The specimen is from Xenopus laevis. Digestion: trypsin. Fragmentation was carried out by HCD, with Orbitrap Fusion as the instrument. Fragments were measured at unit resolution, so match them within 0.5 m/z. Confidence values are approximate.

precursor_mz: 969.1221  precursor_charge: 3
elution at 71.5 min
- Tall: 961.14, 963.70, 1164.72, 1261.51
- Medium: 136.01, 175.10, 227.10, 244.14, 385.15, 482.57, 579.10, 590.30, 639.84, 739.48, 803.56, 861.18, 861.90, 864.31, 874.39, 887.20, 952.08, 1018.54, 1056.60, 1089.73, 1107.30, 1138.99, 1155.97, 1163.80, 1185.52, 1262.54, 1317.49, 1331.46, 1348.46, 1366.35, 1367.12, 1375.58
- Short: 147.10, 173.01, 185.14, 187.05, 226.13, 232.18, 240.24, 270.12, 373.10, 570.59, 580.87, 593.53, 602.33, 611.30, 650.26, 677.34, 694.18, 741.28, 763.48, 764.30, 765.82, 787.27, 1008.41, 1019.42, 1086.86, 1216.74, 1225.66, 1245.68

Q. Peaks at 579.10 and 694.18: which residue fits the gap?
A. The gap is 115.08, which matches aspartate (D), residue mass 115.03.

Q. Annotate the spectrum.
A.
y1	175.10
y5	579.10
y6	694.18
y8^2	482.57
y10^2	590.30
y15^2	861.18
y17^2	961.14
y18^2	1018.54
y22^2	1261.51
b2	270.12
b3	385.15
b6	741.28
b9	1056.60
b10	1185.52
y6-17	677.34
y17-18^2	952.08

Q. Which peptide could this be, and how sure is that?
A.
#1 RLDNELEDAEQNLGESEIRDAMMAR, 0.99

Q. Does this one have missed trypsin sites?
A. The sequence shows 2: after R1 and R19.

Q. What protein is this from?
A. 26S proteasome non-ATPase regulatory subunit 6 (psmd6.L, Q7ZYE1), residues 83 to 107.

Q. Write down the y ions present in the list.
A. y1, y5, y6, y8, y10, y15, y17, y18 and y22.

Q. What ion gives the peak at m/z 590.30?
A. m/z 590.30 is identified as y10^2, representing the last 10 residues (SEIRDAMMAR), charge 2+.